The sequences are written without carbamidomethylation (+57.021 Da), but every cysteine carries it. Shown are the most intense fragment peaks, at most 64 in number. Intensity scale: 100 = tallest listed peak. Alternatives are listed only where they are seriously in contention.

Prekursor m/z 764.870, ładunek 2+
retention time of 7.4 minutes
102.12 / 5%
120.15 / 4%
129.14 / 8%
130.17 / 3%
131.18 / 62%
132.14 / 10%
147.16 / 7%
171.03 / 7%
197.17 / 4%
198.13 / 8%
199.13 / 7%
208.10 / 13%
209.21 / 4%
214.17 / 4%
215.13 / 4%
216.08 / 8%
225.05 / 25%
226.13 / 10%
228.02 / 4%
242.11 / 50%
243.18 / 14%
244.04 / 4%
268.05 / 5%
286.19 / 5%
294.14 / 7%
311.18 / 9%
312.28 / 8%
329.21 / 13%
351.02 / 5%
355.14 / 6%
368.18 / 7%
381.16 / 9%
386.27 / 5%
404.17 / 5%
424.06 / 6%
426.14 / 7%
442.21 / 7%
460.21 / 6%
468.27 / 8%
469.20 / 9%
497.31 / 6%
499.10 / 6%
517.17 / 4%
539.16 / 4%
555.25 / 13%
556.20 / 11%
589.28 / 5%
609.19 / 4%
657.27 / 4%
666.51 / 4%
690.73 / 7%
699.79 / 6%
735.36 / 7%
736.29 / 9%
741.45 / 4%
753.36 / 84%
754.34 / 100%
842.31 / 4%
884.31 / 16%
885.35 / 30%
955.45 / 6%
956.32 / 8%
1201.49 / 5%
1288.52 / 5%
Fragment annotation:
147.16: y1
294.14: y2
381.16: y3
468.27: y4
555.25: y5
753.36: y7
884.31: y8
955.45: y9
242.11: b2
329.21: b3
129.14: y1-H2O
735.36: y7-H2O
736.29: y7-NH3
225.05: b2-NH3
311.18: b3-H2O
469.20: b5-H2O
214.17: a2
120.15: imm(F)
Match: LQSTGSAMPTSSSFK
Confidence: secure
Chemical formula: C64H105N17O24S
Monoisotopic mass: 1527.7239 Da
Share of listed intensity explained: 39%
Backbone bonds with an ion: 10 of 14
Neutral mass: 1527.725 Da

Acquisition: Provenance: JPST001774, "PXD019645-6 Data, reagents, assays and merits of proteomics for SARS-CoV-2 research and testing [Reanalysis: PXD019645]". The digesting enzyme was trypsin. Note that the instrument was Orbitrap Fusion Lumos. Expect fragment mass errors of up to 0.5 m/z.